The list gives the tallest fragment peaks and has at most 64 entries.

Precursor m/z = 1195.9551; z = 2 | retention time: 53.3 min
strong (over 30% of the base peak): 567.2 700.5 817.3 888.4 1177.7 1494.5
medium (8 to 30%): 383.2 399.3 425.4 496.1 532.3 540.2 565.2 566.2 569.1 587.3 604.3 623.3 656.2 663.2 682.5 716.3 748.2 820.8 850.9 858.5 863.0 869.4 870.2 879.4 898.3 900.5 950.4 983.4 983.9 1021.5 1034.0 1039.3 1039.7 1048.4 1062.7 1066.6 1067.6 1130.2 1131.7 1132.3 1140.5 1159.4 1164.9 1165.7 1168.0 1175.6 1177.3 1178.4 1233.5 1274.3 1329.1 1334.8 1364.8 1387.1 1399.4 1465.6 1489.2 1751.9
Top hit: ASGFYNGAEC(cam)TC(cam)NAAGTC(cam)QSAGH [highly likely]
Modifications: carbamidomethylation on C10, carbamidomethylation on C12 and carbamidomethylation on C18; Molecular formula: C94H139N31O37S3; Calculated monoisotopic mass: 2389.9110 Da; Error: -6.4 ppm; Bond coverage: 5 of 22; Protein's organism: Prymnesium parvum; Neutral mass: 2389.896 Da
Annotated peaks: 817.3 y8+ | 888.4 y9+ | 1233.5 y12+ | 1494.5 y14+ | 748.2 y14++ | 1751.9 y17+ | 623.3 b6-NH3+ | 879.4 b9-H2O+ | 1039.3 b10-H2O+ | 1140.5 b11-H2O+ | 869.4 a9+

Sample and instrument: Sample source (organism): Prymnesium parvum. Protein cleavage by trypsin. Mass spectrometer: Orbitrap Fusion. Fragmentation method: CID. Fragment tolerance: 0.5 m/z.